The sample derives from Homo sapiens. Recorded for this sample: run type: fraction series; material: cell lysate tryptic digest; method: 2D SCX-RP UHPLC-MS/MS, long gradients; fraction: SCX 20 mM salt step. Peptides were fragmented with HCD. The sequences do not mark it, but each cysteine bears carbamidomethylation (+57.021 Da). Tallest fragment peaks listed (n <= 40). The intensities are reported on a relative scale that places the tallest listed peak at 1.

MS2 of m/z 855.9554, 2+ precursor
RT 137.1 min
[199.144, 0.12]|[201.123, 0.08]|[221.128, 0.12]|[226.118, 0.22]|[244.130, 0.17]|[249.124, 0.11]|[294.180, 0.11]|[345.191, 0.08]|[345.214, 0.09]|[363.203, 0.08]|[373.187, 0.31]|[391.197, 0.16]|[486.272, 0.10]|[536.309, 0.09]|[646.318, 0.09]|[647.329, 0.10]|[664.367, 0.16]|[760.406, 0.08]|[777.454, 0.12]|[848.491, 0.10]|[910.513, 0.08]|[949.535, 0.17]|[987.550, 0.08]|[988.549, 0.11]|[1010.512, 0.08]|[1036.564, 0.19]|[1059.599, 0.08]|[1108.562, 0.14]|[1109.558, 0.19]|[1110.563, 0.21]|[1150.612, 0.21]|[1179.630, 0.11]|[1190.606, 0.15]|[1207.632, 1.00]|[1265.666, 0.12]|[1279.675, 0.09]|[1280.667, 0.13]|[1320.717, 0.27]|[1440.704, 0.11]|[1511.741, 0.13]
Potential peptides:
#1 (carb)-VTFIGNSTAIQELFK: 99%
Formula: C78H123N19O24
Calculated monoisotopic mass: 1709.8988 Da
Error: -1.5 ppm
Bonds covered: 11 of 14
Residues the ladder does not order: V1-T2, E12-L13, F14-K15
What each peak is: internal TF-CO = 221.128; b2-H2O = 226.118; b2 = 244.130; internal TF = 249.124; y2 = 294.180; a3 = 363.203; b3-H2O = 373.187; b3 = 391.197; b4-H2O = 486.272; y4 = 536.309; y5 = 664.367; y6 = 777.454; y7 = 848.491; y8 = 949.535; y9 = 1036.564; y10 = 1150.612; y11-NH3 = 1190.606; y11 = 1207.632; y12 = 1320.717